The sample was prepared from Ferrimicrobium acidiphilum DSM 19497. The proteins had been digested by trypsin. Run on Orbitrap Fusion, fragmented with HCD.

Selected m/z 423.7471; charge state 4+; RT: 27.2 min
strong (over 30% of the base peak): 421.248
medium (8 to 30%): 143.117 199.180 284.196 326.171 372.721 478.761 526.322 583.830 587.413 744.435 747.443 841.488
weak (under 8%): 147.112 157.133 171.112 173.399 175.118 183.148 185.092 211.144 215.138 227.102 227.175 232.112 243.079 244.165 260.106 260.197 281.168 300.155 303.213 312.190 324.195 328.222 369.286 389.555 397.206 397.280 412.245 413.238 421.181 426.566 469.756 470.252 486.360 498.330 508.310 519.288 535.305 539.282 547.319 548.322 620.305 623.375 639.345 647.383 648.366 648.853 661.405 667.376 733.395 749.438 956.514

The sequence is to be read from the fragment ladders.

Converting the precursor at m/z 423.7471 (4+) to neutral mass gives 1690.959 Da.

y series, reading in from the C-terminus, initial value water plus a proton (19.018):
y1 175.118: +156.100 = R
y2 303.213: +128.095 = K
y4 519.288: +216.075 = a gap that could be D + T, or E + S
y5 647.383: +128.095 = K
y6 744.435: +97.052 = P
y7 841.488: +97.053 = P
y8 956.514: +115.026 = D
Step from the final y ion to the whole peptide (MH+): 735.45 = a gap, not read here

With a proton (1.007) as the starting point, the b ladder from the N-terminus reads:
b2 227.175: +226.168 = maybe L/I + L/I
b3 284.196: +57.021 = G
b4 397.280: +113.084 = L/I
b5 526.322: +129.042 = E
b6 623.375: +97.053 = P

Across the two ladders, b 623.375 to the complement of y 956.514: 113.08 = L/I

Putting the steps together: [226.168 Da]GLEPLDPPK[216.075 Da]KR. This is not a full sequence. L = Leu or Ile.

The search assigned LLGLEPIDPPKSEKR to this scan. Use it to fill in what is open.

Gap 226.168 -> LL (226.168)
Gap 216.075 -> SE (216.075)
Whole peptide: calculated 1690.962 Da, measured 1690.959.

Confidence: confident, 99%
Ion assignments:
143.12	LG-CO internal
171.11	LG internal
175.12	y1+
183.15	PI-CO internal
199.18	a2+
211.14	PI internal
227.10	EP internal
227.18	b2+
281.17	y7+++
284.20	b3+
300.16	GLE internal
303.21	y2+
324.20	y5++
326.17	PID internal
369.29	a4+
372.72	y6++
389.56	y10+++
397.21	GLEP internal
397.28	b4+
412.25	y7-H2O++
413.24	LGLE internal
421.25	y7++
469.76	y8-H2O++
470.25	y8-NH3++
478.76	y8++
498.33	a5+
508.31	b5-H2O+
519.29	y4+
526.32	b5+
535.31	y9++
539.28	PPKSE internal
583.83	y10++
623.38	b6+
639.35	y11-H2O++
647.38	y5+
648.37	PIDPPK internal
667.38	PPKSEK internal
744.44	y6+
841.49	y7+
956.51	y8+